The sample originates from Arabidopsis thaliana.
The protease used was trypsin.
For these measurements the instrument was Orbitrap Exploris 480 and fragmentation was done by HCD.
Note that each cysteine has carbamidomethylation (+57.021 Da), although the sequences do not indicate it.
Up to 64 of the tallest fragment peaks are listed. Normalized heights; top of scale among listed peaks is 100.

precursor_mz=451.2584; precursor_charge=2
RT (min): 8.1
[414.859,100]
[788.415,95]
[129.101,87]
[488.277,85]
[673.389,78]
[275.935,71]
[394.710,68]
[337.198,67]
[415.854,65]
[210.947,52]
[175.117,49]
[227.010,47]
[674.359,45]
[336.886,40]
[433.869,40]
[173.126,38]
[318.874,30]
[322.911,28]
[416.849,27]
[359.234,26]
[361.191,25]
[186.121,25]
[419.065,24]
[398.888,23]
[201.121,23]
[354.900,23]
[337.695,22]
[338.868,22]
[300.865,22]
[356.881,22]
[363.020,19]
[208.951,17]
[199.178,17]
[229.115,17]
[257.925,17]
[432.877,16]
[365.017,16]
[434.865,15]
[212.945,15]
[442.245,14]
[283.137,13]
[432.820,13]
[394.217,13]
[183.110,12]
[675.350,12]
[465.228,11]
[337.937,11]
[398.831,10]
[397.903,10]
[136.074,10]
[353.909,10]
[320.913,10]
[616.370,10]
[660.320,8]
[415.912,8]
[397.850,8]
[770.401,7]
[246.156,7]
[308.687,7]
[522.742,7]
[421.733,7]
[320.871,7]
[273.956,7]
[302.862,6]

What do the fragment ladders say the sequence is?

Precursor m/z 451.2584, charge 2+, neutral mass 900.502 Da.

y ions: C-terminus first, starting mass water plus a proton (19.018):
y1 175.117: +156.099 = R
y2 246.156: +71.039 = A
y3 359.234: +113.078 = L/I
y4 488.277: +129.043 = E
y5 616.370: +128.093 = K
y6 673.389: +57.019 = G
y7 788.415: +115.026 = D
From the end of the y ladder to the whole peptide (MH+): 113.09 = L/I

Match = IDGKEIAR, mass (calc.) = 900.503 Da. Caveat: nothing in these steps tells L from I.

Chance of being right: 0.99
Fragment annotation: 175.117 = y1+ +R, 246.156 = y2+ +A, 359.234 = y3+ +I, 488.277 = y4+ +E, 616.370 = y5+ +K, 308.687 = y5++, 673.389 = y6+ +G, 337.198 = y6++, 788.415 = y7+ +D, 394.710 = y7++, 229.115 = b2+ +ID, 770.401 = y7-H2O+, 201.121 = a2+, 442.245 = prec-H2O++